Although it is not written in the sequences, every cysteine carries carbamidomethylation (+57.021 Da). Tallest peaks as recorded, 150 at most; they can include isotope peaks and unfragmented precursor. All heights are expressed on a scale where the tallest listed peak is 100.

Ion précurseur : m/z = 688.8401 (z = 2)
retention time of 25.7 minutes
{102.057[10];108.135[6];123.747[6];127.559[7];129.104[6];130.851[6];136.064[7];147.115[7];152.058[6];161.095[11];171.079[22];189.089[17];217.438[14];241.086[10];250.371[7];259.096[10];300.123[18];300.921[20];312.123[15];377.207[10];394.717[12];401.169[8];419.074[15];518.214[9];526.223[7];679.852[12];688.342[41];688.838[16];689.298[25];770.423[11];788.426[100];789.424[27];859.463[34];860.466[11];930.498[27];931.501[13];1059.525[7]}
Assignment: STEEAAPAATATEK, 99%
Chemical formula: C56H93N15O25
Calculated mass: 1375.6467 Da
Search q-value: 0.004
Measured neutral mass: 1375.666 Da
Interpreted peaks: 788.426 is y8; 859.463 is y9; 930.498 is y10; 789.424 is y8 13C; 171.079 is b2-H2O; 300.123 is b3-H2O; 189.089 is b2; 688.838 is prec++; 931.501 is y10 13C; 394.717 is y8++; 860.466 is y9 13C; 161.095 is a2; 770.423 is y8-H2O; 259.096 is internal EE; 102.057 is immonium E; 241.086 is internal EE-H2O; 377.207 is y3; 518.214 is b5; 401.169 is internal EEAA; 147.115 is y1; 129.104 is y1-H2O

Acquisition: Sample conditions: material: bacterial cells; medium: meat simulation medium; time: exponential growth phase. Enzymatic digestion was performed using trypsin. Spectra were recorded on Q Exactive HF-X using HCD fragmentation.